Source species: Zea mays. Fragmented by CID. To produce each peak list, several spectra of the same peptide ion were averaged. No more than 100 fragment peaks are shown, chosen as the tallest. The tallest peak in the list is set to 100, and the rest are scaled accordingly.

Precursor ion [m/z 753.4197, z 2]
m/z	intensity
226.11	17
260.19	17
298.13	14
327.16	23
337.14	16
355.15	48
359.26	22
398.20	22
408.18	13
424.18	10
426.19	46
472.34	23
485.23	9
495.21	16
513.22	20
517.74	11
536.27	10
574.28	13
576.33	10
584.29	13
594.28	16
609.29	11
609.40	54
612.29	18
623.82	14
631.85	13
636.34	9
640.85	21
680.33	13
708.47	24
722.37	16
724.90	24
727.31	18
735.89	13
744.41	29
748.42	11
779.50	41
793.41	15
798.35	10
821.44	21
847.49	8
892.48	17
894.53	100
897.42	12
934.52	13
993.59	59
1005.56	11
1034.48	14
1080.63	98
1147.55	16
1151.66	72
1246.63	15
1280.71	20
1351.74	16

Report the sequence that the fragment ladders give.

For the precursor at m/z 753.4197 in charge state 2+, the neutral mass is 1504.825 Da.

Start at 19.018 (water plus a proton) and follow the y series from the C-terminus:
y2 260.19: +241.17 = a mass that would fit K + L/I
y3 359.26: +99.07 = V
y4 472.34: +113.08 = L/I
y5 609.40: +137.06 = H
y6 708.47: +99.07 = V
y7 779.50: +71.03 = A
y8 894.53: +115.03 = D
y9 993.59: +99.06 = V
y10 1080.63: +87.04 = S
y11 1151.66: +71.03 = A
y12 1280.71: +129.05 = E
y13 1351.74: +71.03 = A
Difference between MH+ and the last y ion: 154.09 = a mass that would fit G + P

Reading from the N-terminal end, the b series starts at a proton (1.007):
b 226.11: +225.10 = a mass that would fit P + Q
b 355.15: +129.04 = E
b 426.19: +71.04 = A
b 513.22: +87.03 = S
b 612.29: +99.07 = V
b 727.31: +115.02 = D
b 798.35: +71.04 = A
b 897.42: +99.07 = V
b 1034.48: +137.06 = H
b 1147.55: +113.07 = L/I
b 1246.63: +99.08 = V
Between the last b ion and the whole peptide (MH+ - H2O): 241.19 = a mass that would fit K + L/I

These singly charged ions give only part of the sequence: {154.09}AEASVDAVHLV{241.17}. L is written for L/I.

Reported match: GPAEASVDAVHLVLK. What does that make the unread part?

154.09: GP, 154.074 by calculation
241.17: LK, 241.179 by calculation
The whole peptide comes to 1504.825 Da, against 1504.825 measured.

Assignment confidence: near certain
Fragment matches: 260.19 (y2); 359.26 (y3); 472.34 (y4); 609.40 (y5); 708.47 (y6); 779.50 (y7); 894.53 (y8); 993.59 (y9); 1080.63 (y10); 1151.66 (y11); 576.33 (y11²⁺); 1280.71 (y12); 640.85 (y12²⁺); 1351.74 (y13); 724.90 (y14²⁺); 226.11 (b3); 355.15 (b4); 426.19 (b5); 513.22 (b6); 612.29 (b7); 727.31 (b8); 798.35 (b9); 897.42 (b10); 1034.48 (b11); 517.74 (b11²⁺); 1147.55 (b12); 574.28 (b12²⁺); 1246.63 (b13); 623.82 (b13²⁺); 631.85 (y12-H2O²⁺); 337.14 (b4-H2O); 408.18 (b5-H2O); 495.21 (b6-H2O); 594.28 (b7-H2O); 327.16 (a4); 398.20 (a5); 485.23 (a6); 584.29 (a7); 744.41 (precursor-H2O²⁺); 298.13 (internal PAE)